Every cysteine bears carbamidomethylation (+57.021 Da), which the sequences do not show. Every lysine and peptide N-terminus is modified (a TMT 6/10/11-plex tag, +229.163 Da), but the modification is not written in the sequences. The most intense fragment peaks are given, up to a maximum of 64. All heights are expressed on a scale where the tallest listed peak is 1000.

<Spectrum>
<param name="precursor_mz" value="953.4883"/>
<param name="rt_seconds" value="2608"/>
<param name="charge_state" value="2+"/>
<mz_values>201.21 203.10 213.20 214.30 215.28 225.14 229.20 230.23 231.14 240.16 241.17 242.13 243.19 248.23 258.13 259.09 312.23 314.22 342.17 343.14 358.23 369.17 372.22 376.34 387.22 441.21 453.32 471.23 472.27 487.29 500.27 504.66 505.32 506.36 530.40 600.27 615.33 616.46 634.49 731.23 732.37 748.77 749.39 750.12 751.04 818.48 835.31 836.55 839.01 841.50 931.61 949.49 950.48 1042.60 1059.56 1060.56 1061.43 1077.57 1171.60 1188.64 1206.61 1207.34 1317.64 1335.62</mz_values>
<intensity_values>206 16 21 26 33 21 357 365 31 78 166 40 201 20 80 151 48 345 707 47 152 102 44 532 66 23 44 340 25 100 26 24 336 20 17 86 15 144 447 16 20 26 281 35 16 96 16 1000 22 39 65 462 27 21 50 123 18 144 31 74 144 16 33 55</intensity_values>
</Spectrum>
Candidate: LEEM[+15.9949]SNQVLQWQR
Assignment confidence: very likely, 90%
Molecular formula: C79[13C]4H133N22[15N]O26S | Calculated mass: 1904.9617 Da | Mass error: +0.2 ppm | Cleavages seen: 3 of 12 | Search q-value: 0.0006 | Order not shown by the fragments: L1-S5, V8-R13
Peak identities:
y(3)-H2O+: 471.23
y(4)-NH3+: 600.27
b(5)+: 835.31
b(6)-H2O+: 931.61
b(6)+: 949.49
b(6)+ M+1: 950.48
b(7)-H2O+: 1059.56
b(7)-NH3+: 1060.56
b(7)-NH3+ M+1: 1061.43
b(7)+: 1077.57

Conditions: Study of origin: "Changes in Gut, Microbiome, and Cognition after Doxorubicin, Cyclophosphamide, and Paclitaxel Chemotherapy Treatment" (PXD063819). Sample species: Mus musculus. Cleavage enzyme: trypsin. Note that the instrument was Orbitrap Eclipse. Expect fragment mass errors of up to 0.5 m/z.